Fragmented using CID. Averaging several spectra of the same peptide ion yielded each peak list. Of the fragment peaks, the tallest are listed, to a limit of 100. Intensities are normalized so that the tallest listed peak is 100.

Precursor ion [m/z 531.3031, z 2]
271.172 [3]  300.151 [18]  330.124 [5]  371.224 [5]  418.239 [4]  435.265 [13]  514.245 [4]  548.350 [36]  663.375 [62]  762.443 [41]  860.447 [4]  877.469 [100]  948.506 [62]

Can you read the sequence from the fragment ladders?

The neutral mass is 1060.592 Da for the 2+ precursor at m/z 531.3031.

y ladder as read from the C-terminus, with water plus a proton (19.018) as the base:
y 435.265: +416.247 = a gap, not read here
y 548.350: +113.085 = L/I
y 663.375: +115.025 = D
y 762.443: +99.068 = V
y 877.469: +115.026 = D
y 948.506: +71.037 = A
From the last y ion to the intact peptide (MH+): 113.09 = L/I

b ladder, starting at 1.007 for a proton, read from the N-terminus:
b 300.151: +299.144 = tentatively L/I + W, order unknown
b 514.245: +214.094 = tentatively D + V, order unknown

Combined: LADVDL[416.247 Da]. These steps give only the mass of each gap. L stands for leucine or isoleucine, which have the same mass.

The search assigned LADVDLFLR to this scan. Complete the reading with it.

The gap of 416.247 is FLR, calculated 416.254.
The peptide's calculated mass is 1060.592 Da.

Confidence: 99%
Fragment assignments: 271.17 = y2-NH3, 300.15 = b3, 330.12 = int. DVD, 418.24 = y3-NH3, 435.27 = y3, 514.25 = b5, 548.35 = y4, 663.38 = y5, 762.44 = y6, 860.45 = y7-NH3, 877.47 = y7, 948.51 = y8